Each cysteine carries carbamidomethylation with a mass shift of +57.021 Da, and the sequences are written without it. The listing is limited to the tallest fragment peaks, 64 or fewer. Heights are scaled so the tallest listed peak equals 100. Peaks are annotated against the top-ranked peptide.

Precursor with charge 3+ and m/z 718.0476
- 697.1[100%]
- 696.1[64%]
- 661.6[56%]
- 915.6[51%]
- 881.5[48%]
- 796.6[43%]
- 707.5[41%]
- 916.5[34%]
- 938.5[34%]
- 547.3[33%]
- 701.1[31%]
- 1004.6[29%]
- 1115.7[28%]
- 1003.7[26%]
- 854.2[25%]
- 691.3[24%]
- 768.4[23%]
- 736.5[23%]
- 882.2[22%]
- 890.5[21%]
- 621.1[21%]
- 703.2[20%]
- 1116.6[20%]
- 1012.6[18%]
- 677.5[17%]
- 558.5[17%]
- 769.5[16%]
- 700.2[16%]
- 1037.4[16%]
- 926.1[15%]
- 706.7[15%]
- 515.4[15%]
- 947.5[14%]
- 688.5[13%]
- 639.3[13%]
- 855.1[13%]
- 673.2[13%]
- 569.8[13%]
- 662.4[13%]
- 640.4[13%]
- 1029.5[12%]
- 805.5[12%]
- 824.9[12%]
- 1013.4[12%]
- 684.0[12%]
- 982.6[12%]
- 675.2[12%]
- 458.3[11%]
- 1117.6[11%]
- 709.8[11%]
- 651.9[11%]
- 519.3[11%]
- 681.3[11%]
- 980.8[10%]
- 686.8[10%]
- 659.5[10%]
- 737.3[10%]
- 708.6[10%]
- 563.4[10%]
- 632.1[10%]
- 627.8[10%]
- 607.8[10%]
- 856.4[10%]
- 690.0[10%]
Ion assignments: 768.4 y6, 915.6 y7, 1115.7 y9, 558.5 y9²⁺, 1012.6 y17²⁺, 736.5 b6, 938.5 b8, 519.3 b9²⁺, 890.5 b15²⁺, 881.5 b15-H2O²⁺, 1003.7 b17²⁺ or y17-H2O²⁺, 737.3 b6 M+1, 916.5 y7 M+1, 1116.6 y9 M+1
Rank 1: KAM(ox)FQNMAVSLFEHELIK
Confidence: more likely than not
Other possibilities: KAMFQNM(ox)AVSLFEHELIK [less likely]
Same sequence; the site is what is uncertain.

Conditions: Sample details: organism: Azotobacter chroococcum; strain: NCIMB 8003; material: cells. The sample was digested using trypsin. Spectra were acquired by CID fragmentation; the instrument was Orbitrap Fusion. MS2 resolution: low (0.5 m/z tolerance).